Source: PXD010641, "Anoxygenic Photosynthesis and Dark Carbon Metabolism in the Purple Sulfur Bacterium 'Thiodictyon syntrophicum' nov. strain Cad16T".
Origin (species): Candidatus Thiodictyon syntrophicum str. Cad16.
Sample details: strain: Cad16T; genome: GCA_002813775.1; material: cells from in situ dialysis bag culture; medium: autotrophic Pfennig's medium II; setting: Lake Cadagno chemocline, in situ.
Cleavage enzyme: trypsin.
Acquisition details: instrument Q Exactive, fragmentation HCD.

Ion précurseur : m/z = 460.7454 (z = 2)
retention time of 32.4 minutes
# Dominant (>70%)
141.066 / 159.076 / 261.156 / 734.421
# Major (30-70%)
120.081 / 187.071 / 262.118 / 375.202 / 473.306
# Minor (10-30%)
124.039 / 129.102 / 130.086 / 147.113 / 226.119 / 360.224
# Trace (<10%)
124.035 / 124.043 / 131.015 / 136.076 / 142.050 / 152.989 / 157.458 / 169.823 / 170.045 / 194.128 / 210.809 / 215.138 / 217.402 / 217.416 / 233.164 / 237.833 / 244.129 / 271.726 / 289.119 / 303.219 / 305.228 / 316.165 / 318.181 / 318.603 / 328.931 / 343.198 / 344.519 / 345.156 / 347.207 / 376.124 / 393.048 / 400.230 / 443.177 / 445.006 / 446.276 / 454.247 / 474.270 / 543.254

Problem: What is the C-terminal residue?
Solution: Lysine, i.e. K.

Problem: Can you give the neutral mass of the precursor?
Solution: Computed: 919.476 Da. Method: (m/z − 1.00728) × 2.

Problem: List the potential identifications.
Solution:
#1 GEGGFLVNK	99%

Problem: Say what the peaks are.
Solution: a2 (159.076), y7 (734.421), y2 (261.156), b2 (187.071), Imm-F (120.081), int GGF (262.118), int GGFL (375.202), y4 (473.306), y1-18 (129.102), y3 (360.224), y1 (147.113), y1-17 (130.086), y2-17 (244.129), int FLVN (474.270), int GFL (318.181), b6-18 (543.254), y3-17 (343.198)